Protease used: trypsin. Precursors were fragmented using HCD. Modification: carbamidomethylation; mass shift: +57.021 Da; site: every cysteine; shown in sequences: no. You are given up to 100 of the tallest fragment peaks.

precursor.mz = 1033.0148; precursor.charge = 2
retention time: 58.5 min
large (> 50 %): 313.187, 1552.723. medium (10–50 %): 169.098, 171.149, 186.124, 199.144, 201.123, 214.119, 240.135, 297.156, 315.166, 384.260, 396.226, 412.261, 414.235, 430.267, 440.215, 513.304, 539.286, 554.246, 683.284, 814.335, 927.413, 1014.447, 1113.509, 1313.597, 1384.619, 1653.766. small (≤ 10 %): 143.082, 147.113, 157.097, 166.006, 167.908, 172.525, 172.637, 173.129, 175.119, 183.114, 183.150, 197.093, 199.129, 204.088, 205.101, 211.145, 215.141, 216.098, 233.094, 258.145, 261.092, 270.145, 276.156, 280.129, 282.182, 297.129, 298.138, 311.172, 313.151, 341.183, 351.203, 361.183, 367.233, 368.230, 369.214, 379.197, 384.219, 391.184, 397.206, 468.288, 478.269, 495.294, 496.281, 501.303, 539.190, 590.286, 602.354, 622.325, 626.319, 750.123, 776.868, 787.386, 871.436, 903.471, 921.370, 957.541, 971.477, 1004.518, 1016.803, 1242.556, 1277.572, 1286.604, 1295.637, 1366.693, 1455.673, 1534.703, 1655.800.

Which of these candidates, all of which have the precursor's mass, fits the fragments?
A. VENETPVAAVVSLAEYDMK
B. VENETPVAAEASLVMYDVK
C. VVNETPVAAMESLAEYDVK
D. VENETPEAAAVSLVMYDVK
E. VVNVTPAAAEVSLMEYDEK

Answer E: VVNVTPAAAEVSLMEYDEK.

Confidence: confident, 99%
Fragment matches: 143.082 [internal AA], 147.113 [y1], 169.098 [internal PA], 171.149 [a2], 173.129 [internal VT-CO], 183.114 [internal VT-H2O], 186.124 [internal VN-CO], 199.144 [b2], 201.123 [internal VT], 214.119 [internal VN], 233.094 [internal ME-CO], 240.135 [internal PAA], 258.145 [y2-H2O], 261.092 [internal ME], 270.145 [internal TPA], 276.156 [y2], 297.156 [internal NVT-H2O], 311.172 [internal PAAA], 313.187 [b3], 315.166 [internal NVT], 341.183 [internal TPAA], 369.214 [internal VTPA], 384.260 [a4], 391.184 [y3], 412.261 [b4], 414.235 [internal VNVT], 440.215 [internal PAAAE], 495.294 [b5-H2O], 496.281 [b5-NH3], 513.304 [b5], 539.286 [internal PAAAEV], 554.246 [y4], 683.284 [y5], 776.868 [y14++], 814.335 [y6], 927.413 [y7], 1014.447 [y8], 1113.509 [y9], 1242.556 [y10], 1313.597 [y11], 1384.619 [y12], 1455.673 [y13], 1534.703 [y14-H2O], 1552.723 [y14], 1653.766 [y15]